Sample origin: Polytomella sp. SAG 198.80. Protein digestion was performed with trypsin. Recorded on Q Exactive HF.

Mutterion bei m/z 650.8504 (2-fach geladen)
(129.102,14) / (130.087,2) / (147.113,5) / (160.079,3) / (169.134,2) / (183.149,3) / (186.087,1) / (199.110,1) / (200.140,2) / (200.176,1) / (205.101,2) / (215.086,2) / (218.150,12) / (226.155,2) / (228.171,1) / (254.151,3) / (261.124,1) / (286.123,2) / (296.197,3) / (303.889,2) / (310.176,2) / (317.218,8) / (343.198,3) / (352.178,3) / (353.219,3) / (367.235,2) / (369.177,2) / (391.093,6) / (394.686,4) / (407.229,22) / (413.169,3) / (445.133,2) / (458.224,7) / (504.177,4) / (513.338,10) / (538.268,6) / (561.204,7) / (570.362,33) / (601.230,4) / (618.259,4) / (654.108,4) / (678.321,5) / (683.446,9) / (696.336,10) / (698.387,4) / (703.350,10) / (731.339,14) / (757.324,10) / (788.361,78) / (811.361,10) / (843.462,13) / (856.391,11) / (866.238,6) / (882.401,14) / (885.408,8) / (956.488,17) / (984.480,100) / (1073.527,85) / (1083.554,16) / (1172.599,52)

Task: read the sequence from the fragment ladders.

Taking the precursor at m/z 650.8504 with its charge of 2+, we get a neutral mass of 1299.686 Da.

y series (read from the C-terminus; start 19.018, water plus a proton):
y1 147.113: +128.095 = K
y2 218.150: +71.037 = A
y3 317.218: +99.068 = V
y5 513.338: +196.120 = a mass that would fit P + V
y6 570.362: +57.024 = G
y7 683.446: +113.084 = L/I
y ion 1073.527: +390.081 = a gap of unknown composition
y ion 1172.599: +99.072 = V
From the end of the y ladder to the whole peptide (MH+): 128.09 = K

b ladder (N-terminus first), start = proton (1.007):
b2 228.171: +227.164 = a mass that would fit K + V
b3 343.198: +115.027 = D
b4 458.224: +115.026 = D
b5 618.259: +160.035 = C(+57.02)
b6 731.339: +113.080 = L/I
b7 788.361: +57.022 = G
b8 885.408: +97.047 = P
b9 984.480: +99.072 = V
b10 1083.554: +99.074 = V
Interval from the last b ion to the full peptide (MH+ less H2O): 199.13 = a mass that would fit A + K

Calculated mass 1299.686 Da; matched peptide KVDDC[+57.0215]IGPVVAK. The ladders do not distinguish L from I.

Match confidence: 99%
Labelled peaks:
y1+ 147.113
y2+ 218.150
y3+ 317.218
y5+ 513.338
y6+ 570.362
y7+ 683.446
y10+ 1073.527
y11+ 1172.599
b2+ 228.171
b3+ 343.198
b4+ 458.224
b5+ 618.259
b6+ 731.339
b7+ 788.361
b7++ 394.686
b8+ 885.408
b9+ 984.480
b10+ 1083.554
y1-H2O+ 129.102
y1-NH3+ 130.087
y2-H2O+ 200.140
b5-NH3+ 601.230
a2+ 200.176
a9+ 956.488
int(GPV) 254.151
int(PVV) 296.197
int(GPVV) 353.219
int(IGPV) 367.235
int(DDC[+57.0215]) 391.093
int(DDC[+57.0215]I) 504.177
Probably co-isolated: MTANADGTMPYK [z=2] - y2+ 310.176, y3+ 407.229, y4+ 538.268, y6+ 696.336, y7+ 811.361, y8+ 882.401